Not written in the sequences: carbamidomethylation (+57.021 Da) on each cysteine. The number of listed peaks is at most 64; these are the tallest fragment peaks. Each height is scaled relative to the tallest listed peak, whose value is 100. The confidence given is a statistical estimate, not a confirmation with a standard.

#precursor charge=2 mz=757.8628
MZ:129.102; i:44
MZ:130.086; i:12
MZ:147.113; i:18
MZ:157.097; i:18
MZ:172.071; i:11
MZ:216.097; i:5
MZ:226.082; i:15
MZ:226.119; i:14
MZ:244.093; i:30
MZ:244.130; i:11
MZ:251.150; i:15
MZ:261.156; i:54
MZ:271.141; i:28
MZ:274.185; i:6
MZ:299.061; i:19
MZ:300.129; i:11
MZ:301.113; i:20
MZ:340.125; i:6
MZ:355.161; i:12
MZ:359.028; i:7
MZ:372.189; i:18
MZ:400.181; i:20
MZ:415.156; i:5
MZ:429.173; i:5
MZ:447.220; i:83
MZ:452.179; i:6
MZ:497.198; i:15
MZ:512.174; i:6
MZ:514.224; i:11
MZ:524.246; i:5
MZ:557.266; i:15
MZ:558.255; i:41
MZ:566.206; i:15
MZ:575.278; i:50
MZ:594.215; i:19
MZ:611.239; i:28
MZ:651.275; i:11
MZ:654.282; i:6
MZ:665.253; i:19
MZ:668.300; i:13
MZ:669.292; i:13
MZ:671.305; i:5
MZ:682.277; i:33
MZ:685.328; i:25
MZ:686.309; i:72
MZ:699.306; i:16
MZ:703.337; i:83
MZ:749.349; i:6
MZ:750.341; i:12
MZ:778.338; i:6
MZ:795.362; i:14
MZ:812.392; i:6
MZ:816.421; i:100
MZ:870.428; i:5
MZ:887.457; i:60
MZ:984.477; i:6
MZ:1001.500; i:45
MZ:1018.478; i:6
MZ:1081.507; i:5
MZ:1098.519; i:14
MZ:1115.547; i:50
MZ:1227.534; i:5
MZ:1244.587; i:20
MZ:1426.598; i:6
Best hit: VGNENNAIQQGENK
How sure: 0.99
Mods: none | Formula: C60H99N21O25 | Matched intensity: 83% | Bond coverage: 11 of 13 | Taxon: Helicobacter pylori | Neutral mass: 1513.711 Da | Residues the ladder does not order: V1-G2, G11-E12
Labelled peaks: 129.102 (a(2)), 130.086 (y(1)-NH3), 147.113 (y(1)), 157.097 (b(2)), 172.071 (int GN), 216.097 (int NE-CO), 226.082 (int NE-H2O), 244.093 (int NE), 244.130 (y(2)-NH3), 261.156 (y(2)), 271.141 (b(3)), 300.129 (int NNA), 301.113 (int GNE), 372.189 (y(3)-H2O), 400.181 (b(4)), 415.156 (int GNEN), 429.173 (int ENNA), 447.220 (y(4)), 497.198 (b(5)-NH3), 514.224 (b(5)), 557.266 (y(5)-H2O), 558.255 (y(5)-NH3), 575.278 (y(5)), 611.239 (b(6)-NH3), 671.305 (y(12)-NH3++), 682.277 (b(7)-NH3), 685.328 (y(6)-H2O), 686.309 (y(6)-NH3), 699.306 (b(7)), 703.337 (y(6)), 749.349 (precursor-NH3++), 795.362 (b(8)-NH3), 812.392 (b(8)), 816.421 (y(7)), 870.428 (y(8)-NH3), 887.457 (y(8)), 984.477 (y(9)-NH3), 1001.500 (y(9)), 1098.519 (y(10)-NH3), 1115.547 (y(10)), 1244.587 (y(11))

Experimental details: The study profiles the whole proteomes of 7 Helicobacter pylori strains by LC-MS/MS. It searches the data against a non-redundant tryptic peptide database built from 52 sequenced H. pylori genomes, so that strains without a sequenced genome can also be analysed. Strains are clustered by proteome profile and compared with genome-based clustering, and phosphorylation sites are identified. The sample: organism: Helicobacter pylori. For digestion, trypsin was used.